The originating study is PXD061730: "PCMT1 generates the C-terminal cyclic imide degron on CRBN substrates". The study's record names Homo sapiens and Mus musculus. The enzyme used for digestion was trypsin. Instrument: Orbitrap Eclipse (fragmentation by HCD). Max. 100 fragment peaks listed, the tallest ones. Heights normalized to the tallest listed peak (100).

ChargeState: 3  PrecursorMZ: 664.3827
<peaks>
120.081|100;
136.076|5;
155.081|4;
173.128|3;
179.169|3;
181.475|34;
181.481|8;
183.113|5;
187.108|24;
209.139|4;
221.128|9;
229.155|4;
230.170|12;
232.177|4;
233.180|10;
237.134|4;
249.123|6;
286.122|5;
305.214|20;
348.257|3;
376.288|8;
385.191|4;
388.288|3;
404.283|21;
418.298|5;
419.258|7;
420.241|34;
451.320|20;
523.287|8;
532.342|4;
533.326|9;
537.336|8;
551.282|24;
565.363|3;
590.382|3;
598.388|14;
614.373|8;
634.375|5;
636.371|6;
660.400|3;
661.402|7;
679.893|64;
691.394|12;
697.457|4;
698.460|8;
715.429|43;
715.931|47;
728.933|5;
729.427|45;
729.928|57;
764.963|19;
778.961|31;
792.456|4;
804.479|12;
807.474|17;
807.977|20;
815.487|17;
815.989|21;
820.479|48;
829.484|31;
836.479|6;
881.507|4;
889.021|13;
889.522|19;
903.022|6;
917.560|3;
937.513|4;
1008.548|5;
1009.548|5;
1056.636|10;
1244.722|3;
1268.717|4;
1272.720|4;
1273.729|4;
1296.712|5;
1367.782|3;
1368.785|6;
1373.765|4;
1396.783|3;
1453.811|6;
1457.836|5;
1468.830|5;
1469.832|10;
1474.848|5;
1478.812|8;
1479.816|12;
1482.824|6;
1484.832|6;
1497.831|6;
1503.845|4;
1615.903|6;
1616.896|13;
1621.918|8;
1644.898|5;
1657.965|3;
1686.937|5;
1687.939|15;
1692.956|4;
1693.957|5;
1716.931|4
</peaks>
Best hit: [TMTpro]-VETGILRPGMVVTFAP (confidence 99%)
Modified residues: a TMTpro tag on the N-terminus
Formula: C85[13C]7H152N20[15N]2O24S
Monoisotopic mass: 1990.1246 Da
Bond coverage: 13 of 15
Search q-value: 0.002
Observed mass: 1990.126 Da
Stretches of unproven order: P8-G9, A15-P16
Matched peaks: 187.108 -> y2, 404.283 -> b1, 533.326 -> b2, 634.375 -> b3, 691.394 -> b4, 804.479 -> b5, 917.560 -> b6, 537.336 -> b7^2, 614.373 -> b9^2, 679.893 -> b10^2, 1457.836 -> b11, 729.427 -> b11^2, 778.961 -> b12^2, 1657.965 -> b13, 829.484 -> b13^2, 903.022 -> b14^2, 1056.636 -> b7-NH3, 820.479 -> b13-H2O^2, 376.288 -> a1, 286.122 -> internal-PGM, 385.191 -> internal-PGMV, 120.081 -> imm(F), 305.214 -> cleaved tag, 729.928 -> b11^2 M+1